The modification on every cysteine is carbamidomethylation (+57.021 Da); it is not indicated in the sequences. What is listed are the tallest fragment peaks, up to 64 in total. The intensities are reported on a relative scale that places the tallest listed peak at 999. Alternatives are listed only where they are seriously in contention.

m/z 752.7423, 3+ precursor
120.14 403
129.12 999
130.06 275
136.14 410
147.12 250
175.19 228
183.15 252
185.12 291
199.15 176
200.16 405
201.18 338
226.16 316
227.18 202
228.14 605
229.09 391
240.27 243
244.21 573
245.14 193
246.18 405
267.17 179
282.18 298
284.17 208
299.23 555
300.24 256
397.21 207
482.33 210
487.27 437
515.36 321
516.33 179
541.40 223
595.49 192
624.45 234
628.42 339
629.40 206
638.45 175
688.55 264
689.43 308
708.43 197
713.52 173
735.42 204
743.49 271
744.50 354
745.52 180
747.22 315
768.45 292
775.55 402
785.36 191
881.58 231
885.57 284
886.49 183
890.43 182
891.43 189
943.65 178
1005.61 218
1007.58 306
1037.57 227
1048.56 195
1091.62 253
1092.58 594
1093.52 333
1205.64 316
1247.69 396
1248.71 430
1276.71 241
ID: [Acetyl]-SNKDPALIKPIDDVTYSLPK (prob. 0.85)
Modifications: acetylation on the N-terminus
Theoretical neutral mass: 2255.2049 Da
Intensity explained: 27%
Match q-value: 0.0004
Source protein: DUF885 domain-containing protein (A0A913Y367)
Organism: Exaiptasia diaphana
Fragment ions: 147.12 (y1), 708.43 (y6), 1037.57 (y9), 1247.69 (y11), 624.45 (y11(2+)), 688.55 (y12(2+)), 885.57 (y16(2+)), 487.27 (b4), 768.45 (b7), 881.58 (b8), 129.12 (y1-H2O), 226.16 (y2-H2O or b2-H2O), 244.21 (y2 or b2), 136.14 (Y immonium)

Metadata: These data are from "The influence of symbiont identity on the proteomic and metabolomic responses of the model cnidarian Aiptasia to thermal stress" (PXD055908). The sample was prepared from Exaiptasia diaphana. Experimental condition: material: host tissue fraction (symbionts removed). Peptides were generated by digestion with trypsin. Instrument: Orbitrap Fusion Lumos, HCD. Fragment m/z values are accurate only to about 0.5.